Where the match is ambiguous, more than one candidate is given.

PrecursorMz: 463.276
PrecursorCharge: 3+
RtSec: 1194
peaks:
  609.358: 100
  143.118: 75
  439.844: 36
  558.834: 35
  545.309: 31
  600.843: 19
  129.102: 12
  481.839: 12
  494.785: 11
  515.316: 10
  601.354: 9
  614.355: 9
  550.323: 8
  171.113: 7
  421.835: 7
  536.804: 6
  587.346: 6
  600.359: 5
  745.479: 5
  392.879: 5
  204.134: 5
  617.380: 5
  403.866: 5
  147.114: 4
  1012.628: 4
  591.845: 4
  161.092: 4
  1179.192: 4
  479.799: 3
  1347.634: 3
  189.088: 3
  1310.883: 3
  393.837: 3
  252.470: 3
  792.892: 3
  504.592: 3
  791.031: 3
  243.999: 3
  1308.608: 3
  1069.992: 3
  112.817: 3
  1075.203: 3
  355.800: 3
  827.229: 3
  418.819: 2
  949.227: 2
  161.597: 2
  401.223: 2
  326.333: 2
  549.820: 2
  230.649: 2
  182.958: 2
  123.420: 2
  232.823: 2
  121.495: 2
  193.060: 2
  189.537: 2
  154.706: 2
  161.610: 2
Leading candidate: GLTSAGRKSRGLGK
Conf.: high, 99%
Modified residues: none
Molecular formula: C57H106N22O18
Calculated monoisotopic mass: 1386.8055 Da
Explained intensity: 57%
Bond coverage: 7 of 13
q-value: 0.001
Protein match: Large ribosomal subunit protein eL15 (RPL15, P61313)
Taxon: Homo sapiens
Stretches of unproven order: G1-L2, G6-K8, S9-L12
Explained peaks:
147.11 y(1)+
204.13 y(2)+
617.38 y(6)+
479.80 y(9)++
515.32 y(10)++
558.83 y(11)++
609.36 y(12)++
171.11 b(2)+
129.10 y(1)-H2O+
550.32 y(11)-NH3++
600.36 y(12)-H2O++
600.84 y(12)-NH3++
143.12 a(2)+
161.09 int(TS-CO)
189.09 int(TS)

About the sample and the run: The biological source of the sample is Homo sapiens. Sample conditions: material: peripheral blood mononuclear cells; clinical group: acute myeloid leukemia; extract: HLA-bound peptides (immunoprecipitation). Enzyme field: none; sample not digested. The fragments were produced by HCD.